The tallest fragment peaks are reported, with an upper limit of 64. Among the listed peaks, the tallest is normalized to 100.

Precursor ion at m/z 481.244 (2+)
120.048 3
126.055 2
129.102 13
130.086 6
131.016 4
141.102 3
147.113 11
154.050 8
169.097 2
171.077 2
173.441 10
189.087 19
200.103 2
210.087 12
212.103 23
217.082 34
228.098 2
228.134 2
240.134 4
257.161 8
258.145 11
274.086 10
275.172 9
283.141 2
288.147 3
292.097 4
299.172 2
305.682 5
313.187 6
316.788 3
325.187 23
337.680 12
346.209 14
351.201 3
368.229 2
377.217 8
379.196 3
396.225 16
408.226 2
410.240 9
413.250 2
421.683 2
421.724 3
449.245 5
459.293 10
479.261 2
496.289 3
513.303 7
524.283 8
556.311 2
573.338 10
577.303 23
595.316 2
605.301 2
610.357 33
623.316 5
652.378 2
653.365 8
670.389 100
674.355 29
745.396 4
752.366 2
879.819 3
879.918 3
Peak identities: 670.389 -> y6 | 325.187 -> internal PNL | 396.225 -> internal PNLA | 346.209 -> y3 | 129.102 -> y1-H2O | 147.113 -> y1 | 258.145 -> y2-NH3 | 573.338 -> y5 | 459.293 -> y4 | 274.086 -> b3-H2O | 275.172 -> y2 | 653.365 -> y6-NH3 | 524.283 -> internal PNLAQ | 257.161 -> y2-H2O | 130.086 -> y1-NH3 | 313.187 -> internal LAQ | 623.316 -> b7-CH4SO | 449.245 -> p-CH4SO²⁺ | 292.097 -> b3 | 299.172 -> internal NLA | 228.098 -> b3-CH4SO | 556.311 -> y5-NH3
Proposed sequence: GSM(+15.99)PNLAQK
Posterior probability: 0.99
Also possible: none found
Monoisotopic mass: 960.4699 Da
Share of listed intensity explained: 48%
Bond coverage: 6 of 8
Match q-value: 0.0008
Taxon: Homo sapiens
Order not shown by the fragments: G1-M3

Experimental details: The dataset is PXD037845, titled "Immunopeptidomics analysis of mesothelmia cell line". Sample origin: Homo sapiens. No protease step here; the peptides were measured undigested. Analysis was carried out on Orbitrap Fusion.